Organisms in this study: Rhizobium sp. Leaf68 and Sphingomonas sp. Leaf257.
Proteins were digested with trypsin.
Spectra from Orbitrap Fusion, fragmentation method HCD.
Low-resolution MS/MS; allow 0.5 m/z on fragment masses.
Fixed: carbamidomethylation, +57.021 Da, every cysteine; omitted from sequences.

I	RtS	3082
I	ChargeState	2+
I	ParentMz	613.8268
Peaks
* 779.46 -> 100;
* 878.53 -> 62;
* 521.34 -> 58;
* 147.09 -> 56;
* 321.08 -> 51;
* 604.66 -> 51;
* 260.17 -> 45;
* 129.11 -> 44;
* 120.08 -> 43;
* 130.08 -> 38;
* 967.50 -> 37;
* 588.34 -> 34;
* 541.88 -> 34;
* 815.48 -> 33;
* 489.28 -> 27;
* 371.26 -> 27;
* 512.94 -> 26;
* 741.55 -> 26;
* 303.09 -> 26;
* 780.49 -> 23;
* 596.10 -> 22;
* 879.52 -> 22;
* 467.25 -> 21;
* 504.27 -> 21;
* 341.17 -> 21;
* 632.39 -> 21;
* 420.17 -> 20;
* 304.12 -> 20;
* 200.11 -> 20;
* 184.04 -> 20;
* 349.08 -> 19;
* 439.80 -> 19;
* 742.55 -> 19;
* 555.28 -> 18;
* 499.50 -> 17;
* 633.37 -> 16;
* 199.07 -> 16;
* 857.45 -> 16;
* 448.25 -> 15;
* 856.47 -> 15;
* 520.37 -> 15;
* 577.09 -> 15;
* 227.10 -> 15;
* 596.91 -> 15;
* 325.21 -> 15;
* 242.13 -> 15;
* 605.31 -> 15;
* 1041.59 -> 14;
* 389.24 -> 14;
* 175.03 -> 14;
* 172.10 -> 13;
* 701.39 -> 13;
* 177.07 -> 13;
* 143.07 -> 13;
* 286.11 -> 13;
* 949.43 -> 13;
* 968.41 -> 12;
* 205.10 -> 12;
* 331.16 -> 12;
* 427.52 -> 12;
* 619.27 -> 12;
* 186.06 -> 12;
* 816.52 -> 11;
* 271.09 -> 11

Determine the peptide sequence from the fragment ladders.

Given a precursor m/z of 613.8268 and a charge of 2+, the neutral mass equals 1225.639 Da.

The y-ion series, read from the C-terminus, with a start of 19.018 (water plus a proton):
y1 147.09: +128.07 = K/Q
y2 260.17: +113.08 = L/I
y3 389.24: +129.07 = E
y4 504.27: +115.03 = D
y5 632.39: +128.12 = K/Q
y6 779.46: +147.07 = F
y7 878.53: +99.07 = V
Final y -> MH+: 348.12 = a gap, not read here

b series (read from the N-terminus; start 1.007, a proton):
b ion 349.08: +348.07 = a gap, not read here
b ion 448.25: +99.17 = V
b ion 967.50: +519.25 = a gap, not read here
MH+ less water exceeds the last b ion by 241.14, corresponding to tentatively K/Q + L/I, order unknown

These steps get as far as <gap 348.07>VF(K/Q)DEL(K/Q), leaving the gaps open. Leu and Ile weigh the same, so both are written L.

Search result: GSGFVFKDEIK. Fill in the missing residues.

GSGF weighs 348.143, for the gap of 348.07.
Peptide mass: 1225.634 Da (calculated).

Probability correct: 0.99
Ion assignments: [(147.09, "y1"), (260.17, "y2"), (389.24, "y3"), (504.27, "y4"), (632.39, "y5"), (779.46, "y6"), (878.53, "y7"), (439.80, "y7^2"), (541.88, "y9^2"), (349.08, "b4"), (448.25, "b5"), (967.50, "b9"), (129.11, "y1-H2O"), (242.13, "y2-H2O"), (371.26, "y3-H2O"), (184.04, "b3-H2O"), (331.16, "b4-H2O"), (949.43, "b9-H2O"), (604.66, "precursor-H2O^2"), (120.08, "Imm-F"), (780.49, "y6 M+1"), (879.52, "y7 M+1"), (968.41, "b9 M+1")]